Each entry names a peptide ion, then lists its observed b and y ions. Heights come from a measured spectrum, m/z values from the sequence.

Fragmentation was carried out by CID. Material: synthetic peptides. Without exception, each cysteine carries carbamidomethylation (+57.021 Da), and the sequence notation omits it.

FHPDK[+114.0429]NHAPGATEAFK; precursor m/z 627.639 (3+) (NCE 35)
285.135 <48> (b2);
365.218 <2> (y3);
410.714 <4> (y8(2+));
495.731 <2> (b7(2+));
497.214 <2> (b4);
514.762 <1> (y10(2+));
531.249 <24> (b8(2+));
595.309 <3> (y5);
608.286 <2> (b10(2+));
692.852 <8> (y12(2+));
694.329 <1> (b12(2+));
723.367 <2> (y7);
750.365 <2> (y13(2+));
758.850 <2> (b13(2+));
794.369 <2> (b14(2+));
798.892 <100> (y14(2+));
820.420 <31> (y8);
867.421 <2> (y15(2+));
891.457 <3> (y9)

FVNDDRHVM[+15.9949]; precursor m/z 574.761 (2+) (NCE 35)
166.053 <5> (y1);
247.144 <6> (b2);
265.122 <2> (y2);
337.158 <2> (y5(2+));
361.187 <2> (b3);
374.175 <2> (b6(2+));
394.671 <2> (y6(2+));
402.181 <2> (y3);
442.704 <10> (b7(2+));
451.693 <18> (y7(2+));
476.214 <8> (b4);
492.238 <100> (b8(2+));
501.227 <13> (y8(2+));
558.282 <14> (y4);
591.241 <2> (b5);
673.309 <10> (y5);
747.342 <4> (b6);
788.336 <4> (y6);
884.401 <5> (b7);
902.378 <12> (y7);
983.469 <22> (b8);
1001.447 <1> (y8)

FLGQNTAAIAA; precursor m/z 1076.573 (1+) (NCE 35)
517.298 <2> (y6);
560.283 <3> (b5);
631.341 <3> (y7);
661.330 <3> (b6);
732.367 <9> (b7);
759.400 <2> (y8);
803.405 <21> (b8);
816.421 <3> (y9);
916.489 <100> (b9);
929.505 <3> (y10);
987.526 <72> (b10)

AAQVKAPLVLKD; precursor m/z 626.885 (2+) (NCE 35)
262.140 <16> (y2);
271.140 <14> (b3);
370.208 <13> (b4);
375.224 <18> (y3);
390.242 <1> (b8(2+));
439.777 <3> (b9(2+));
442.284 <1> (y8(2+));
474.292 <5> (y4);
491.818 <3> (y9(2+));
496.319 <4> (b10(2+));
498.303 <5> (b5);
555.848 <16> (y10(2+));
560.366 <15> (b11(2+));
569.341 <34> (b6);
587.376 <6> (y5);
591.366 <13> (y11(2+));
666.393 <2> (b7);
684.429 <19> (y6);
755.466 <42> (y7);
779.477 <14> (b8);
878.546 <67> (b9);
883.561 <34> (y8);
982.630 <17> (y9);
991.630 <100> (b10)

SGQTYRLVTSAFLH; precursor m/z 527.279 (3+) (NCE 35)
156.077 <1> (y1);
269.161 <1> (y2);
273.119 <2> (b3);
287.653 <2> (y5(2+));
338.177 <18> (y6(2+));
374.167 <4> (b4);
387.711 <2> (y7(2+));
403.711 <11> (b7(2+));
416.229 <11> (y3);
444.253 <55> (y8(2+));
453.246 <85> (b8(2+));
487.266 <14> (y4);
503.769 <22> (b9(2+));
547.285 <5> (b10(2+));
574.298 <29> (y5);
582.804 <7> (b11(2+));
603.835 <12> (y10(2+));
654.359 <48> (y11(2+));
656.338 <2> (b12(2+));
675.346 <100> (y6);
693.331 <3> (b6);
712.880 <2> (b13(2+));
718.388 <8> (y12(2+));
746.899 <3> (y13(2+));
774.414 <4> (y7);
806.416 <10> (b7);
887.499 <2> (y8);
905.484 <8> (b8)

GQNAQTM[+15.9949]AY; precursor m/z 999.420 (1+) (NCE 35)
371.167 <7> (b4);
400.154 <4> (y3);
499.226 <19> (b5);
501.201 <27> (y4);
600.274 <23> (b6);
629.260 <25> (y5);
700.297 <18> (y6);
747.309 <47> (b7);
814.340 <34> (y7);
818.346 <100> (b8)

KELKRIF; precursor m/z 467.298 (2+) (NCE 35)
166.086 <2> (y1);
258.145 <6> (b2);
279.170 <3> (y2);
328.216 <5> (b5(2+));
338.729 <5> (y5(2+));
371.229 <29> (b3);
384.758 <32> (b6(2+));
403.250 <18> (y6(2+));
435.271 <22> (y3);
499.324 <3> (b4);
563.366 <24> (y4);
655.425 <3> (b5);
676.450 <100> (y5);
768.509 <1> (b6);
805.493 <79> (y6)

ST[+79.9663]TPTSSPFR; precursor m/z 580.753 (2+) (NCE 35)
175.119 <3> (y1);
269.053 <12> (b2);
322.187 <3> (y2);
370.101 <6> (b3);
396.206 <10> (y7(2+));
419.240 <53> (y3);
446.730 <17> (y8(2+));
467.154 <7> (b4);
506.272 <32> (y4);
537.237 <7> (y9(2+));
568.201 <9> (b5);
593.304 <12> (y5);
655.233 <5> (b6);
694.352 <4> (y6);
742.266 <6> (b7);
791.405 <100> (y7);
892.452 <15> (y8);
986.387 <3> (b9)

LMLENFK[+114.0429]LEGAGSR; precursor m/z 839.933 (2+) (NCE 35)
245.132 <5> (b2);
262.151 <3> (y2);
319.172 <22> (y3);
358.216 <6> (b3);
390.210 <11> (y4);
447.231 <79> (y5);
466.251 <2> (y8(2+));
487.258 <10> (b4);
539.786 <4> (y9(2+));
576.274 <74> (y6);
596.807 <9> (y10(2+));
601.301 <6> (b5);
616.821 <6> (b9(2+));
661.328 <15> (y11(2+));
680.850 <2> (b11(2+));
689.358 <100> (y7);
709.361 <16> (b12(2+));
717.870 <87> (y12(2+));
748.370 <14> (b6);
752.877 <2> (b13(2+));
783.391 <42> (y13(2+));
931.496 <67> (y8);
990.508 <30> (b7);
1078.564 <40> (y9);
1103.592 <26> (b8);
1192.607 <59> (y10);
1232.634 <35> (b9);
1289.656 <7> (b10);
1321.650 <22> (y11);
1360.693 <17> (b11);
1417.714 <8> (b12);
1434.734 <10> (y12);
1504.746 <6> (b13)